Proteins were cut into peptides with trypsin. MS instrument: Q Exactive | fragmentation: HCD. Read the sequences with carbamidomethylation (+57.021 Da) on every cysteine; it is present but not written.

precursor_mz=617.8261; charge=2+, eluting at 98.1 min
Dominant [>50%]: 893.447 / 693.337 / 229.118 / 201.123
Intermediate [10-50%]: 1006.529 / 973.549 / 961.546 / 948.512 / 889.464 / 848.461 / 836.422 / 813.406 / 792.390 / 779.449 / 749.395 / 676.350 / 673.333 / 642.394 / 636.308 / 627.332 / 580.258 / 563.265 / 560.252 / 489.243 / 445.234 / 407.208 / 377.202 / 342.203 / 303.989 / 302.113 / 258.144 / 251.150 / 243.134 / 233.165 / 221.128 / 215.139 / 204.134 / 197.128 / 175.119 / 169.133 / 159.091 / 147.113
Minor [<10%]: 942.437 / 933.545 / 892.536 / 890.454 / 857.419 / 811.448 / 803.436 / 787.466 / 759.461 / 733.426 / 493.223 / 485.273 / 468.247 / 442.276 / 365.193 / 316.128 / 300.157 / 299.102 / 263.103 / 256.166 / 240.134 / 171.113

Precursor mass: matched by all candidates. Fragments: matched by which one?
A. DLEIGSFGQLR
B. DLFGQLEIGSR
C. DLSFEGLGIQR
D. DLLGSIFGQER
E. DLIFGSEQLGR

D; DLLGSIFGQER. Matches among the b and y ions: 3 for A, 3 for B, 3 for C, 10 for D and 5 for E.

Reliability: 99%
Marked peaks: y(1) at 175.119, a(2) at 201.123, b(2) at 229.118, LGS-H2O internal at 240.134, LGS internal at 258.144, b(3) at 342.203, b(5)-H2O at 468.247, y(4) at 489.243, y(5) at 636.308, y(6) at 749.395, b(8) at 803.436, y(7) at 836.422, y(8) at 893.447, y(9) at 1006.529